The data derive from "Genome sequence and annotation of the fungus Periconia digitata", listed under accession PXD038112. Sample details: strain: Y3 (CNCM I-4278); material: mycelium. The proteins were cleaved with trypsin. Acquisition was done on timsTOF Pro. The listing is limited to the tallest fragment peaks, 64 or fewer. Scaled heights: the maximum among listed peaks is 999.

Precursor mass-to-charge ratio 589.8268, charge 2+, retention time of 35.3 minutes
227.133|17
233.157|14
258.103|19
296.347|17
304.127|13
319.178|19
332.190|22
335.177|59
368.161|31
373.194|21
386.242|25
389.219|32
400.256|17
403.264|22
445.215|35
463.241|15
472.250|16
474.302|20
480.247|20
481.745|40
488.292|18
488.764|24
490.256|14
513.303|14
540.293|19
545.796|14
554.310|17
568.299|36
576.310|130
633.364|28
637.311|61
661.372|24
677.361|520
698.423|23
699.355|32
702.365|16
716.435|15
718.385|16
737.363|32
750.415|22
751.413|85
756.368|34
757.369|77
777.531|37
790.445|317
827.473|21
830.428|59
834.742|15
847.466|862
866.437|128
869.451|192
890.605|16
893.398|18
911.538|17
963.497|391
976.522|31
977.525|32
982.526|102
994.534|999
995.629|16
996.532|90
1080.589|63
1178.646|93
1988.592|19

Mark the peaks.
| m/z | ion |
|---|---|
| 335.177 | y3 +GMK |
| 463.241 | y4 +Q |
| 576.310 | y5 +I |
| 677.361 | y6 +T |
| 790.445 | y7 +L |
| 847.466 | y8 +G |
| 994.534 | y9 +F |
| 554.310 | y10^2 +L |
| 332.190 | b3 +ALF |
| 389.219 | b4 +G |
| 716.435 | b7 +LTI |
| 830.428 | y8-NH3 |
| 976.522 | y9-H2O |
| 977.525 | y9-NH3 |
| 488.764 | y9-H2O^2 |
| 545.796 | y10-NH3^2 |
| 698.423 | b7-H2O |
| 827.473 | b8-NH3 |

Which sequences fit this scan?
ALFGLTIQGMK
Match confidence: very high

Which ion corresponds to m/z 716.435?
The signal at m/z 716.435 is annotated b7: the first 7 residues (ALFGLTI), charge 1+.

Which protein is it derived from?
Importin-95 (PDIGIT_LOCUS9614, A0A9W4UHX7), residues 261 to 271.

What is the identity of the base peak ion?
Peak m/z 994.534 -> y9: the last 9 residues (FGLTIQGMK), charge 1+.

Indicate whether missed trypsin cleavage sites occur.
There are none.